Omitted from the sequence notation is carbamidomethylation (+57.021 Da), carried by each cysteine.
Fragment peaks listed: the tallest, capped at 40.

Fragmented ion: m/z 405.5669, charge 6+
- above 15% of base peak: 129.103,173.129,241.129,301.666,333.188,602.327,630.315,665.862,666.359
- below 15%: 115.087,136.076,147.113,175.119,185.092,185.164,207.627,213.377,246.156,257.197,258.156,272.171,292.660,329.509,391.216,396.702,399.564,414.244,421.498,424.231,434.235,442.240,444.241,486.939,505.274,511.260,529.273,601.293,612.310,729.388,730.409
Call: TRPSSTVIKKPSGGSSKKPATSAR (prob. 0.99)
Mods: none
Elemental formula: C102H182N34O34
Calculated monoisotopic mass: 2427.3558 Da
Backbone bonds with an ion: 13 of 23
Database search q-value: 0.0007
Source protein: Heterochromatin protein 1-binding protein 3 (HP1BP3, Q5SSJ5)
Protein positions: 509-532
Organism: Homo sapiens
Neutral mass: 2427.358 Da
Peak annotations:
y1: 175.119
int PS: 185.092
b2-NH3: 241.129
y2: 246.156
int KK: 257.197
b2: 258.156
y6-H2O^2+: 292.660
y6^2+: 301.666
y3: 333.188
a4: 414.244
b4-H2O: 424.231
y4: 434.235
b4: 442.240
y14^3+: 444.241
y15^3+: 486.939
y5: 505.274
b5-H2O: 511.260
b5: 529.273
y6: 602.327
b6-H2O: 612.310
b6: 630.315
y14^2+: 665.862
y14^2+ iso1: 666.359
b7: 729.388

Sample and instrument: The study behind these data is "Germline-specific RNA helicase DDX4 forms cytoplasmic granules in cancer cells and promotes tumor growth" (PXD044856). Material from Homo sapiens was analysed. Recorded for this sample: treatment: anti-DDX4 immunoprecipitation; extract: immunoprecipitate. Digest: trypsin. Fragment spectra were generated by HCD and measured on LTQ Orbitrap Elite.